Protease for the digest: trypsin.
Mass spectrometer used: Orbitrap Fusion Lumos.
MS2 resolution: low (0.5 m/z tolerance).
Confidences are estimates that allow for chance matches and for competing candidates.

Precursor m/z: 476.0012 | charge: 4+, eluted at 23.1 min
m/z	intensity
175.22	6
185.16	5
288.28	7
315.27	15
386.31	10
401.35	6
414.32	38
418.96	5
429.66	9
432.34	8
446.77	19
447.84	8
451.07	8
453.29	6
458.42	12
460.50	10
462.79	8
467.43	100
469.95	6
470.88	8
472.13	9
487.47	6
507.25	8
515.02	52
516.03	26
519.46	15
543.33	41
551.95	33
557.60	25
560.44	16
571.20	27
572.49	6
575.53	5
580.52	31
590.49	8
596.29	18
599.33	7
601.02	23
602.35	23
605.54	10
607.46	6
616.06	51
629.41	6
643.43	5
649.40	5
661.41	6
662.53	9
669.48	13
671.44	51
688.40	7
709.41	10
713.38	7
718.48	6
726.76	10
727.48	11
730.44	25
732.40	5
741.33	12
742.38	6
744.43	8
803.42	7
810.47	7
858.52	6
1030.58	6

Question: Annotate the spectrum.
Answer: y1 at 175.22 | y2 at 288.28 | y3 at 401.35 | y5 at 602.35 | y6 at 730.44 | y7 at 858.52 | y8^2 at 487.47 | y9 at 1030.58 | y10^2 at 580.52 | y11^2 at 616.06 | y13^2 at 744.43 | b3 at 315.27 | b4 at 414.32 | b5 at 543.33 | b6 at 671.44 | y6-NH3 at 713.38 | a4 at 386.31 | a6 at 643.43

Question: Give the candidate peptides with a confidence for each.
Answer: RSAVEQAEGDKQSNIIR [confident]